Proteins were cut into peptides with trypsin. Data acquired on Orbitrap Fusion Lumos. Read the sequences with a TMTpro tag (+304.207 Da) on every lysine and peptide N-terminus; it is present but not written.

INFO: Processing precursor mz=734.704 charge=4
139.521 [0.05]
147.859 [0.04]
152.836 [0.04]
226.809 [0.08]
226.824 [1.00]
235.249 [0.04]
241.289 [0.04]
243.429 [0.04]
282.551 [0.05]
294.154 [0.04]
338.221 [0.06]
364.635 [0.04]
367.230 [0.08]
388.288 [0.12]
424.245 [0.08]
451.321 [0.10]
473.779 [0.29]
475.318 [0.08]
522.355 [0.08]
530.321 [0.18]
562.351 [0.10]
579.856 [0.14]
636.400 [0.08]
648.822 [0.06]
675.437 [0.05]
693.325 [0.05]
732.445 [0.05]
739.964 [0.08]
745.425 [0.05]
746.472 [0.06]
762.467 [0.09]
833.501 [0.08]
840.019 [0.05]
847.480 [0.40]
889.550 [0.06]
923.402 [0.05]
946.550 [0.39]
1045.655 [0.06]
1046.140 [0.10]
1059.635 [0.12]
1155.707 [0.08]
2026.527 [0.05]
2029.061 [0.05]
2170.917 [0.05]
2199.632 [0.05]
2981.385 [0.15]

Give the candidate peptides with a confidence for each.
VASIGDVIVVSIKEALPNAK (confidence 99%)

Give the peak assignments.
* 367.230 = y4^2
* 451.321 = y1
* 475.318 = b2
* 522.355 = y2
* 562.351 = b3
* 636.400 = y3
* 675.437 = b4
* 739.964 = y8^2
* 746.472 = IKEA internal
* 762.467 = SIKE internal
* 840.019 = y10^2
* 847.480 = b6
* 889.550 = y11^2
* 946.550 = b7
* 1059.635 = b8

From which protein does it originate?
Large ribosomal subunit protein uL14 (rplN, Q6MJ24), residues 32 to 51.